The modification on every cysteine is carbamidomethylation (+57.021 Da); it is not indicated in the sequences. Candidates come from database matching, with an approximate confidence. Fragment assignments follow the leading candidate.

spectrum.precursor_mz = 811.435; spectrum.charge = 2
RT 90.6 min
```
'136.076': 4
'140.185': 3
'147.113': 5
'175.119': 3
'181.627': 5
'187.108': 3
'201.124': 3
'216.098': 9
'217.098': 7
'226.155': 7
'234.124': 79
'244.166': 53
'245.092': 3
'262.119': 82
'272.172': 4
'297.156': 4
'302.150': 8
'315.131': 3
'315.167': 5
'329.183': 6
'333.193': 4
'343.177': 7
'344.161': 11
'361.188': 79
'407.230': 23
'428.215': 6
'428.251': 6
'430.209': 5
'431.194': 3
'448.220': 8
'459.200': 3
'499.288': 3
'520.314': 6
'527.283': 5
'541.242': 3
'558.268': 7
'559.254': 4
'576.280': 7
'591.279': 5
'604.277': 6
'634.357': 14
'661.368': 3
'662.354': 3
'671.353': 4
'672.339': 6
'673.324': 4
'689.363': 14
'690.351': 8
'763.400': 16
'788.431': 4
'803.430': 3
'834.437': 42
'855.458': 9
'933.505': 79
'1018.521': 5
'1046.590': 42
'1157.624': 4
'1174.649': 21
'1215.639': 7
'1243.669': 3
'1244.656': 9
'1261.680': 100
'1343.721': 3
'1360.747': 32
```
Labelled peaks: 1261.680 y(11), 262.119 b(2), 933.505 y(8), 234.124 a(2), 361.188 b(3), 244.166 y(2), 1046.590 y(9), 834.437 y(7), 1360.747 y(12), 407.230 y(3), 1174.649 y(10), 763.400 y(6), 689.363 b(6), 634.357 y(5), 344.161 b(3)-NH3, 216.098 internal SQ, 1244.656 y(11)-NH3, 448.220 b(4), 576.280 b(5), 343.177 b(3)-H2O, 1215.639 b(11), 558.268 b(5)-H2O, 226.155 y(2)-H2O, 329.183 internal SQI, 672.339 b(6)-NH3, 428.251 internal VSQI, 428.215 internal AENL, 520.314 y(4), 315.167 internal VSQ, 147.113 y(1), 430.209 b(4)-H2O, 1157.624 y(10)-NH3, 559.254 b(5)-NH3, 333.193 a(3), 136.076 immonium Y, 788.431 b(7), 671.353 b(6)-H2O, 297.156 internal VSQ-H2O, 187.108 internal VS, 431.194 b(4)-NH3, 661.368 a(6), 1343.721 y(12)-NH3, 245.092 b(2)-NH3, 1243.669 y(11)-H2O, 315.131 internal AEN
Best match: NFVSQIVAENLYPK
Reliability: very strong, 99%
Other contenders: n/a
PTMs: none
Chemical formula: C75H116N18O22
Calculated monoisotopic mass: 1620.8512 Da
Matched intensity: 90%
Bond coverage: 12 of 13
Organism: Cricetulus griseus
Residues the ladder does not order: N1-F2

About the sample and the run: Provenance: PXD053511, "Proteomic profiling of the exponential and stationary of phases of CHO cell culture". Source species: Cricetulus griseus. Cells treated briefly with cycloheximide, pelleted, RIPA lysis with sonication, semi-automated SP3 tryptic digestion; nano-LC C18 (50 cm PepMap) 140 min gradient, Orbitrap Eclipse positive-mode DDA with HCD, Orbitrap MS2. The sample: strain: CHO-K1GS (non-antibody producing); material: cell pellet; medium: CD FortiCHO with 4 mM L-glutamine; treatment: cycloheximide before harvest; dose: 100 µg/ml for 5 min; time: 96 h (exponential phase). The digest was prepared with trypsin. Instrument = Orbitrap Eclipse; fragmentation = HCD.